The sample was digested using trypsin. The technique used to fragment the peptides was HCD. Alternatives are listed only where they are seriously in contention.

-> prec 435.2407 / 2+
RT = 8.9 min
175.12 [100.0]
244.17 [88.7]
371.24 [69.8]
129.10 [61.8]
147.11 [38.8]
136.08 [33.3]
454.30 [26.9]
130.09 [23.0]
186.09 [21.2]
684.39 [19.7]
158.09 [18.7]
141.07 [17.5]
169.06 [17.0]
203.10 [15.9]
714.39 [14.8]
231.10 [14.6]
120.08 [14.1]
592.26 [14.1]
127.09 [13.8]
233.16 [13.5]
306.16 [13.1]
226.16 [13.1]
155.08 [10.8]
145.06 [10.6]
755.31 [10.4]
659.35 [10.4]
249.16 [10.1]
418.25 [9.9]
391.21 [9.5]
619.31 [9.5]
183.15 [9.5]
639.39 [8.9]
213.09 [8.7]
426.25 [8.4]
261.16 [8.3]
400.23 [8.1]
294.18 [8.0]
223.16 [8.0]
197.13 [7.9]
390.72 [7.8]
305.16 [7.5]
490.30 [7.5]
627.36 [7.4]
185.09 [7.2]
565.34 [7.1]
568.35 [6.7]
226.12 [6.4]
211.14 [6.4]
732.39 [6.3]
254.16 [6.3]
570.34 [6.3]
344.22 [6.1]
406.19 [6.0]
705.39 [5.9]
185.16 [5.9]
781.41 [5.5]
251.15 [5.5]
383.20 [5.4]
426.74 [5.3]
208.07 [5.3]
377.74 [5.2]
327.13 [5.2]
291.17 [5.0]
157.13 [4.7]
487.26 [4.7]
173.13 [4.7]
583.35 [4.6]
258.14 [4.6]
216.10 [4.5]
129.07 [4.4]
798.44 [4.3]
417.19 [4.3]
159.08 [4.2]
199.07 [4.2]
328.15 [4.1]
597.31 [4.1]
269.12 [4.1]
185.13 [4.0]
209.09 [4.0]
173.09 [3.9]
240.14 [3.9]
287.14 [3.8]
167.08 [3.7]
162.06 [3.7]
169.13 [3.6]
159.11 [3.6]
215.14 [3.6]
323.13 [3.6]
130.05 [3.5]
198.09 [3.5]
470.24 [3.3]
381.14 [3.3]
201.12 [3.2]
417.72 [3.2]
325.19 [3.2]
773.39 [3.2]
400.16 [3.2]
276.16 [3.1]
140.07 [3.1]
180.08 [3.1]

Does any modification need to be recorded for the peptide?
No modification to report.

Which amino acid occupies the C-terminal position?
Lysine (K).

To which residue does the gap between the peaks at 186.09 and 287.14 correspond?
The gap amounts to 101.05; the matching residue is threonine (T) at residue mass 101.05.

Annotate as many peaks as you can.
m/z 147.11: y1
m/z 244.17: y2
m/z 454.30: y4
m/z 583.35: y5
m/z 684.39: y6
m/z 798.44: y7
m/z 186.09: b2
m/z 287.14: b3
m/z 129.10: y1-18
m/z 130.09: y1-17
m/z 226.16: y2-18
m/z 565.34: y5-18
m/z 781.41: y7-17
m/z 390.72: y7-18^2
m/z 391.21: y7-17^2
m/z 169.06: b2-17
m/z 269.12: b3-18
m/z 158.09: a2
m/z 328.15: TEP internal

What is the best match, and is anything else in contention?
ANTEPIPK
Certainty: 99%
Also possible: nothing close

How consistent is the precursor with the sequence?
Error +1.6 ppm vs. calculated m/z 435.2400.